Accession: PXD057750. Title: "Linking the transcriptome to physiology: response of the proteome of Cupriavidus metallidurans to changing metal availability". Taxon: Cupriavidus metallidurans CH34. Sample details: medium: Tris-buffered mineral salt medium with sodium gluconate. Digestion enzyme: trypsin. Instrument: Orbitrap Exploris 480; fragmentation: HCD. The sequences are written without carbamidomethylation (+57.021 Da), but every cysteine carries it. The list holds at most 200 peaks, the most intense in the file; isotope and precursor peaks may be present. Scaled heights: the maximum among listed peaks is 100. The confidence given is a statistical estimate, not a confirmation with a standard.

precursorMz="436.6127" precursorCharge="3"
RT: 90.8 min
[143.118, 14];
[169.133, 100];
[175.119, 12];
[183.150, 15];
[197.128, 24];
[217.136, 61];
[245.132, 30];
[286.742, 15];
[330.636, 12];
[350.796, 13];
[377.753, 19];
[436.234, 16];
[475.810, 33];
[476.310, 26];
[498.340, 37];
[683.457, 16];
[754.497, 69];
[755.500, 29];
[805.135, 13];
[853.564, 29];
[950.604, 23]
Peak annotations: {"175.119": "y1 +R", "498.340": "y4 +PLL", "683.457": "y6 +GK", "754.497": "y7 +A", "377.753": "y7++", "853.564": "y8 +V", "475.810": "y9++ +P", "245.132": "b2 +IM", "217.136": "a2", "169.133": "internal-PV-CO", "197.128": "internal-PV", "476.310": "y9++ isotope", "755.500": "y7 isotope"}
Leading candidate: IMLPVAGKPLLR, 0.99
Elemental formula: C61H110N16O13S
Intensity explained: 80%
Bond coverage: 7 of 11
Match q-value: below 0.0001
Protein: phosphoenolpyruvate mutase (pepM, Q1LMD9)
Location: 328-339
Species: Cupriavidus metallidurans
Order not fixed by the main ion series: I1-M2, G7-K8, P9-L11